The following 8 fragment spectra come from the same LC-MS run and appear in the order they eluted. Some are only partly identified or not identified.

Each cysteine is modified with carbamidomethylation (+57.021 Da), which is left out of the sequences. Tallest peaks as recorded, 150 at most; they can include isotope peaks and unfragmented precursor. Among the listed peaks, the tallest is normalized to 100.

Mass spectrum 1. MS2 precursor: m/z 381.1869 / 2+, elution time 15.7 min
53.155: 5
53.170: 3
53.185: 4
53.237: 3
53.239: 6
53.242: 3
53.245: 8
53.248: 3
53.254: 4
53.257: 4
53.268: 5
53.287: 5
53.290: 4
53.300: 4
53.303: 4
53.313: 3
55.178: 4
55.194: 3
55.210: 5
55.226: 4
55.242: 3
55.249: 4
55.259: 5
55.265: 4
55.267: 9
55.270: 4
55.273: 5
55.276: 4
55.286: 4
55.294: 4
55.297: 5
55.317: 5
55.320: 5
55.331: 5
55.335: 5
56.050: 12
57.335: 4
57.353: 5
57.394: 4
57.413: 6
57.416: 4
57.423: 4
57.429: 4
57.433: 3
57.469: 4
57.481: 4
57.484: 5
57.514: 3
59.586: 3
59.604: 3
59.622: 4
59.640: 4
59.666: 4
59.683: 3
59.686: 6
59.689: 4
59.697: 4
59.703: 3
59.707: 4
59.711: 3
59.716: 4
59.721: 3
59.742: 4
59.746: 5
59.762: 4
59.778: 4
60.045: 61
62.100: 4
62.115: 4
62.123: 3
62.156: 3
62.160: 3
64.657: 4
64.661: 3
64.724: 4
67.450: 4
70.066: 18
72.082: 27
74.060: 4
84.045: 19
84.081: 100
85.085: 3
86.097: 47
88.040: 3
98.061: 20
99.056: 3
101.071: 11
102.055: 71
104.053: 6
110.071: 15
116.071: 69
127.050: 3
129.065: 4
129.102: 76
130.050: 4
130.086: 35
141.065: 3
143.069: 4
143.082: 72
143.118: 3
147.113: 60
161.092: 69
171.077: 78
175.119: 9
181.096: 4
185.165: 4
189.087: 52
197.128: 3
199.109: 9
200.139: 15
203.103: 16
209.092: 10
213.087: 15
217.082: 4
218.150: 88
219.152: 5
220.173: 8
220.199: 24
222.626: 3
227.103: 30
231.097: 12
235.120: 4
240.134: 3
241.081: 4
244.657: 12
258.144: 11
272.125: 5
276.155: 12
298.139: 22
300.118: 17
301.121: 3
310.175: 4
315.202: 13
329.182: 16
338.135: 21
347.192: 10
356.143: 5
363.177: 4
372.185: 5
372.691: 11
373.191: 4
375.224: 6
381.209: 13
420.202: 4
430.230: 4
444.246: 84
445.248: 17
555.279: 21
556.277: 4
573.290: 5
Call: STEPEAK (fairly high, 90%)
Fragment assignments:
- 84.081: immonium K-NH3
- 218.150: y2+
- 444.246: y4+
- 171.077: b2-H2O+
- 129.102: y1-H2O+
- 102.055: immonium E
- 161.092: a2+
- 60.045: a1+
- 147.113: y1+
- 189.087: b2+
- 130.086: y1-NH3+
- 298.139: int PEA
- 555.279: y5-H2O+
- 338.135: int EPE-H2O
- 84.045: immonium E-H2O
- 70.066: immonium P
- 300.118: b3-H2O+
- 445.248: y4+ iso1
- 329.182: y3-H2O+
- 200.139: y2-H2O+
- 347.192: y3+
- 573.290: y5+
- 356.143: int EPE
- 219.152: y2+ iso1
- 372.185: precursor-H2O++
- 74.060: immonium T
- 301.121: b3-H2O+ iso1
- 85.085: immonium K-NH3 iso1
- 222.626: y4++

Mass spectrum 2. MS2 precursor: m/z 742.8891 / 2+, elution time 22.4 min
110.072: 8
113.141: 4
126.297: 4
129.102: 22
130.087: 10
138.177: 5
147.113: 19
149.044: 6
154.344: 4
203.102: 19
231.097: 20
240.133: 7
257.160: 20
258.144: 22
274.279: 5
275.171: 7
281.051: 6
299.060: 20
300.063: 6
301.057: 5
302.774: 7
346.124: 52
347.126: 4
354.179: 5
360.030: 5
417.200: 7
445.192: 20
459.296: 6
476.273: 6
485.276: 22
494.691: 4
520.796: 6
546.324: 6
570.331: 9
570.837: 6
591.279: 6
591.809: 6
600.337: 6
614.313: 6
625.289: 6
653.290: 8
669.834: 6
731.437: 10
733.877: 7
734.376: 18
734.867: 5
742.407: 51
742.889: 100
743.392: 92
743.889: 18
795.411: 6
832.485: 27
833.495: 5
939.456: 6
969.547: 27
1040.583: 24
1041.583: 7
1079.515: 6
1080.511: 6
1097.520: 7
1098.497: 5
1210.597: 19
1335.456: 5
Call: no peptide assigned

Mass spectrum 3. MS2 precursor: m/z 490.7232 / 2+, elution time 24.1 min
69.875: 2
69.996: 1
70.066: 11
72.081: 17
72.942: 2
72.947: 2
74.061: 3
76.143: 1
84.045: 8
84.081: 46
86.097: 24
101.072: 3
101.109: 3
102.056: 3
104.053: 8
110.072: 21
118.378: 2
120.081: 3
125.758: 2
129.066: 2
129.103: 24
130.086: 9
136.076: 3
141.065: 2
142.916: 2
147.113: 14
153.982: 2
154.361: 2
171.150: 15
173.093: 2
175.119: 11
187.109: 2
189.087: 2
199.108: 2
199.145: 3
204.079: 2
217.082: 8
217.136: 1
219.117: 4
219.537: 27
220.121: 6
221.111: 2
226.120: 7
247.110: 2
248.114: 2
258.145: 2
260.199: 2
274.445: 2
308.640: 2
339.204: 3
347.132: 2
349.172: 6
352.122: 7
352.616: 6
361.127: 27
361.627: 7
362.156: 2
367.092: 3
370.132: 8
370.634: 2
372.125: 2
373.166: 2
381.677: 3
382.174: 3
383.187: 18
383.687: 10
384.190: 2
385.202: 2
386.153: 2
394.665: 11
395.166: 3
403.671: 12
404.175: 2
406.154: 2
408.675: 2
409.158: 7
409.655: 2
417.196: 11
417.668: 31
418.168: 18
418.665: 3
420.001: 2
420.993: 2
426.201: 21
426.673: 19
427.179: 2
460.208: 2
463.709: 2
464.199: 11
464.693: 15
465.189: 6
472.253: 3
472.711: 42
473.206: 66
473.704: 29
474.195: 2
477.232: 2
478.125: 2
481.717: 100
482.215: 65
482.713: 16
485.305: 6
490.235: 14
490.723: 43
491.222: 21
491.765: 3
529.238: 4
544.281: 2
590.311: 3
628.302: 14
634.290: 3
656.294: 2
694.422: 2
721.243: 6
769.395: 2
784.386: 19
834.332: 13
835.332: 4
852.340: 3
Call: unknown

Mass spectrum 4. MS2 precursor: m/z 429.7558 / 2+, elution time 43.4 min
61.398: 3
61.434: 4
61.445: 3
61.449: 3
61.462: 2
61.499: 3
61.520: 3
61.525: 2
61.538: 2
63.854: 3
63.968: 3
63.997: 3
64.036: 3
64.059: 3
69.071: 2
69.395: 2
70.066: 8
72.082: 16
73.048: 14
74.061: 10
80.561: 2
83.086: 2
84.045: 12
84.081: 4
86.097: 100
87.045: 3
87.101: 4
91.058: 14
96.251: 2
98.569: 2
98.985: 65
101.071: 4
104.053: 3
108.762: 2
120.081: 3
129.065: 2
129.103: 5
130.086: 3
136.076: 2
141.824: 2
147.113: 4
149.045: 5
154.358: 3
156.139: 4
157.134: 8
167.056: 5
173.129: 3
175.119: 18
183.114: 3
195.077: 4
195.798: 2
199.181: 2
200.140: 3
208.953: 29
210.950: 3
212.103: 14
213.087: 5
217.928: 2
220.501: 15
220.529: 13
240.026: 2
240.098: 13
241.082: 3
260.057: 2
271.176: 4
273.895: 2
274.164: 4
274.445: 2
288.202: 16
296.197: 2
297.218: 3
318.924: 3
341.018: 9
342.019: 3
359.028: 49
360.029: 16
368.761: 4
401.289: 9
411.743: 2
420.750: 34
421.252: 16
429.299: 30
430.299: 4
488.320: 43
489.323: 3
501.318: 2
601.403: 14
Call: QEISILR (fairly high, 85%)
Fragment assignments:
- 86.097: immonium L/I
- 488.320: y4+
- 420.750: precursor-H2O++
- 175.119: y1+
- 288.202: y2+
- 421.252: precursor-H2O++ iso1
- 601.403: y5+
- 240.098: b2-H2O+
- 84.045: immonium E-H2O
- 401.289: y3+
- 101.071: a1+
- 271.176: y2-NH3+
- 87.101: immonium L/I iso1
- 489.323: y4+ iso1
- 241.082: b2-NH3+

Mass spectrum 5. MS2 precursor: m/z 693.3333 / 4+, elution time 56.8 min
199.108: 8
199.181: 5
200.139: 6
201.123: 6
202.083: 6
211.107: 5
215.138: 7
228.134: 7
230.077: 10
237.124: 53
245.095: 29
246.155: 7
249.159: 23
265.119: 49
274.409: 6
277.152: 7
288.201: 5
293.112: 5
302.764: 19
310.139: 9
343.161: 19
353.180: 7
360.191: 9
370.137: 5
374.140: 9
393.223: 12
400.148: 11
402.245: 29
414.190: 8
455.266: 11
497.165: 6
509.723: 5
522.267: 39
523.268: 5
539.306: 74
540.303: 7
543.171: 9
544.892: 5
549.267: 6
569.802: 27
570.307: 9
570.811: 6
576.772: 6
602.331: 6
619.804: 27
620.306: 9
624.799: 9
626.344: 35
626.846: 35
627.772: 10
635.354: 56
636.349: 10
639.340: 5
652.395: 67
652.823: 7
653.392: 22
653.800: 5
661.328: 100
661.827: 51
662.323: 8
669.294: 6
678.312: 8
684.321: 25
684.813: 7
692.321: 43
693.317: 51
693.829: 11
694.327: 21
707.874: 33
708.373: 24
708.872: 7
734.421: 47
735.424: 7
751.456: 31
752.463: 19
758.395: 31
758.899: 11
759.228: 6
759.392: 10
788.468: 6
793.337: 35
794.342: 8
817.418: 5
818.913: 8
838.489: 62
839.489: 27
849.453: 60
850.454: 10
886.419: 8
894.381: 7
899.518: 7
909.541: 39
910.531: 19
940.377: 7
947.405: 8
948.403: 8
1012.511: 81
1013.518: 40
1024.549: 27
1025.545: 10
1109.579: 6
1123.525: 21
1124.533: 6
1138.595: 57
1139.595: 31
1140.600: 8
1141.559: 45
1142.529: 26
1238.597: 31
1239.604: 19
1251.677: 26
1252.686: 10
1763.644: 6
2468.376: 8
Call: not identified

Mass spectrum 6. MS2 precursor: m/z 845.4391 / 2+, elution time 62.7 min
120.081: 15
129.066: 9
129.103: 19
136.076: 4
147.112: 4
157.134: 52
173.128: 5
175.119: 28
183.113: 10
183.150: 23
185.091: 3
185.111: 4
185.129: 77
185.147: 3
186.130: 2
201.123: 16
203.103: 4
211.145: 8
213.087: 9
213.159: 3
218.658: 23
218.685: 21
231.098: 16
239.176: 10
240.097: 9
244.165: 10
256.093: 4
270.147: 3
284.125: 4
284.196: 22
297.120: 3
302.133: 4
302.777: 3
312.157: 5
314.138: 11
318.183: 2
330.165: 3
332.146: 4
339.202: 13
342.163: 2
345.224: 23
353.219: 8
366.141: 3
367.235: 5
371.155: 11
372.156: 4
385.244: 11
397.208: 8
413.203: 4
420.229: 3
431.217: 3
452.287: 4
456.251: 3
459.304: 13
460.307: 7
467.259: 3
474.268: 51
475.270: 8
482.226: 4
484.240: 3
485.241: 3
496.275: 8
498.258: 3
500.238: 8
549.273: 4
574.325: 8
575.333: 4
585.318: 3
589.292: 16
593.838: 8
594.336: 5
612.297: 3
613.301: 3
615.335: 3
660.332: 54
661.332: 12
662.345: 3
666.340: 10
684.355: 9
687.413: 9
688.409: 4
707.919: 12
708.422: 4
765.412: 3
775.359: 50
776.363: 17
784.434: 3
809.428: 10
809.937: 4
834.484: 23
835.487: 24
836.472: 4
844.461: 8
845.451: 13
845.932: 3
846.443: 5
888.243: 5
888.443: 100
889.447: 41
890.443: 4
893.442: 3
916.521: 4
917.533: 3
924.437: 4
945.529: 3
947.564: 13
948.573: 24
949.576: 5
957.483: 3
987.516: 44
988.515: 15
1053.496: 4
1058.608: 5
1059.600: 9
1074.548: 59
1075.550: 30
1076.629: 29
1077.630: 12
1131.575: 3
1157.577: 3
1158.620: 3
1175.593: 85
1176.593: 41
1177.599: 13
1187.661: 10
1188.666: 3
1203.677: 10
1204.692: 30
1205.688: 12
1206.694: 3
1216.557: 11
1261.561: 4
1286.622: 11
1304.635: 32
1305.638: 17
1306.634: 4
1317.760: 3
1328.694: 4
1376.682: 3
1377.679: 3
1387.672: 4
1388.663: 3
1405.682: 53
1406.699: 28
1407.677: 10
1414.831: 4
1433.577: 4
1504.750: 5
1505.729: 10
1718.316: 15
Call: unidentified
A peptide near this m/z would explain some peaks: EQGCYEDFIECLK, charge 2, m/z 845.86; its peaks: y1+ 147.112, y3+ 420.229, y4+ 549.273, y6+ 809.428, y8+ 1053.496, y9+ 1216.557

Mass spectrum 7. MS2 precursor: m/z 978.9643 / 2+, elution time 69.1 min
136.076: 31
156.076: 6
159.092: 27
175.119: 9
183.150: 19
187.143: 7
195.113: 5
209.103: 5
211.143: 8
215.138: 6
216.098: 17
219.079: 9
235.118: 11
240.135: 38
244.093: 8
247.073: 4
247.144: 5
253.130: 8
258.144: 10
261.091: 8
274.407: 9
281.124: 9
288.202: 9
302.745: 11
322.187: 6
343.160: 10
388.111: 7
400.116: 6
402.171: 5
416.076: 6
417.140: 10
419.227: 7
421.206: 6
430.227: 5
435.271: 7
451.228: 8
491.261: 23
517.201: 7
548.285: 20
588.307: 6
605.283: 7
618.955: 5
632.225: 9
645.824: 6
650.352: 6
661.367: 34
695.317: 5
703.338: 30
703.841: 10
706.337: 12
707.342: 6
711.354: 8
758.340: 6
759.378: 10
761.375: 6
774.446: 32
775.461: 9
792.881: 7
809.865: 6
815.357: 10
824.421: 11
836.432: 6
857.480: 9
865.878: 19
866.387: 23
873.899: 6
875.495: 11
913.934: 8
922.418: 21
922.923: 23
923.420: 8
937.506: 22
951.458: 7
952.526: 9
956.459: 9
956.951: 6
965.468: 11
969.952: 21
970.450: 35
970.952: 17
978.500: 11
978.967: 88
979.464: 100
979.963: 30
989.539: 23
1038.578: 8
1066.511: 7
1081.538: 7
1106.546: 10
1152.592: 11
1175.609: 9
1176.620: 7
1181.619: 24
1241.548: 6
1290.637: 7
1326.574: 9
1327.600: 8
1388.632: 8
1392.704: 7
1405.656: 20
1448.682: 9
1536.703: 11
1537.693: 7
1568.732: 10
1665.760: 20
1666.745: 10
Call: unidentified

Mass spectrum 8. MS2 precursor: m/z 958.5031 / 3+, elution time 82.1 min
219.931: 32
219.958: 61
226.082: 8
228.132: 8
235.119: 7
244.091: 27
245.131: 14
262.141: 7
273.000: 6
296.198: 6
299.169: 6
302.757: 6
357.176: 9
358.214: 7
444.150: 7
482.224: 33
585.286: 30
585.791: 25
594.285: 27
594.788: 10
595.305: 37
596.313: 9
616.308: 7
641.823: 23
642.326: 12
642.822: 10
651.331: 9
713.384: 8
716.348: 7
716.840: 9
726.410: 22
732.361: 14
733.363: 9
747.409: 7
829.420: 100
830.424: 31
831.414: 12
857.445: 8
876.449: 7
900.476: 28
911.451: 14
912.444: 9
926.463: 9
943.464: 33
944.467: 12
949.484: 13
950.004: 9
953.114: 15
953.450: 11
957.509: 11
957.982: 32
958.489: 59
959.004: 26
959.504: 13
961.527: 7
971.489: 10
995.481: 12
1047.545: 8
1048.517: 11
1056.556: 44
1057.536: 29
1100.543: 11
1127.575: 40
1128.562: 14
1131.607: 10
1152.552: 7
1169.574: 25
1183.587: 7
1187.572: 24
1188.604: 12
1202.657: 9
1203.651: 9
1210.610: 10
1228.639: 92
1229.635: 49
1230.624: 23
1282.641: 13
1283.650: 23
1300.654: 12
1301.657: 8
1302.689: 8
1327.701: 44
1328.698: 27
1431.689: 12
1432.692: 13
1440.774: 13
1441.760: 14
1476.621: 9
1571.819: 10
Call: none found

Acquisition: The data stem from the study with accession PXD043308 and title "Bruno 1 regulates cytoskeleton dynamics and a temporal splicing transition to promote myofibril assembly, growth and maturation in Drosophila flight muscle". The biological material was derived from Drosophila melanogaster. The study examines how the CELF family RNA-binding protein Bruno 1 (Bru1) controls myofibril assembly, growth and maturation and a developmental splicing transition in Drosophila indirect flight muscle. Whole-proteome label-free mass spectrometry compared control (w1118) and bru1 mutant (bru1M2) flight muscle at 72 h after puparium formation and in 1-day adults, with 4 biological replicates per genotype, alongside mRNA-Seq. Recorded for this sample: material: flight muscle. Proteins were cut into peptides with trypsin. Instrument: Q Exactive HF, HCD.